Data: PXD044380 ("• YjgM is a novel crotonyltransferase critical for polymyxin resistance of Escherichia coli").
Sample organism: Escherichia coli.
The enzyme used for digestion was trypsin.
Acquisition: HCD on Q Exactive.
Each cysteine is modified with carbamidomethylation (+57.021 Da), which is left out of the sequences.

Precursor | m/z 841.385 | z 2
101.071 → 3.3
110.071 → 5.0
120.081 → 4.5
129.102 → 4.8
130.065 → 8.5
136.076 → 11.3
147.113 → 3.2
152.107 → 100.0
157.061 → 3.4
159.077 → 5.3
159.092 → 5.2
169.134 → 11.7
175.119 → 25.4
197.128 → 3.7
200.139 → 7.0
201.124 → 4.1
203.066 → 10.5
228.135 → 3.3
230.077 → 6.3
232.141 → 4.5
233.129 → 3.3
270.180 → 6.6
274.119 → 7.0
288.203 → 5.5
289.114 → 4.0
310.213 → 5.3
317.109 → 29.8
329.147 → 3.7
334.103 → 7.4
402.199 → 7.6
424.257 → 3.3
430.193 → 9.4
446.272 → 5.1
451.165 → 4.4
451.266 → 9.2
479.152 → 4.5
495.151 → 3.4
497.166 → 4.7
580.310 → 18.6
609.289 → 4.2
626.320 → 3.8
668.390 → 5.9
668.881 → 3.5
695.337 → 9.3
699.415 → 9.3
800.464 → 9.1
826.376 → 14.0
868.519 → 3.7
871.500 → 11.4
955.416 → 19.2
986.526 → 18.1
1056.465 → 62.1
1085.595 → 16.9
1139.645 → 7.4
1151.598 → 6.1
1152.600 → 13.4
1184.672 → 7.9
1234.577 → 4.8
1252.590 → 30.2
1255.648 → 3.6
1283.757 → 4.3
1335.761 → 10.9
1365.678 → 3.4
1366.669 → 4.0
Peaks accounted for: 175.119 = y1 +R, 288.203 = y2 +I, 451.266 = y3 +Y, 580.310 = y4 +E, 695.337 = y5 +D, 826.376 = y6 +M, 955.416 = y7 +E, 1056.465 = y8 +T, 1252.590 = y9 +K[+68.0262], 1365.678 = y10 +L, 203.066 = b2 +SD, 317.109 = b3 +N, 430.193 = b4 +L, 626.320 = b5 +K[+68.0262], 1234.577 = y9-H2O, 609.289 = b5-NH3, 289.114 = a3, 402.199 = a4, 200.139 = NL-CO internal, 228.135 = NL internal, 230.077 = DN internal, 310.213 = LK[+68.0262] internal, 424.257 = NLK[+68.0262] internal, 136.076 = Y immonium
Call: SDNLK[+68.0262]TEMDEYIR, 0.90
Modifications: crotonylation on K5
Molecular formula: C71H112N18O27S
Theoretical neutral mass: 1680.7665 Da
Explained intensity: 47%
Backbone bonds with an ion: 11 of 12
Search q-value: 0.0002
From protein: PTS system glucose-specific EIICB component (ptsG, P69788)
Protein positions: 463-475
Neutral mass: 1680.755 Da
Order taken from the database: S1-D2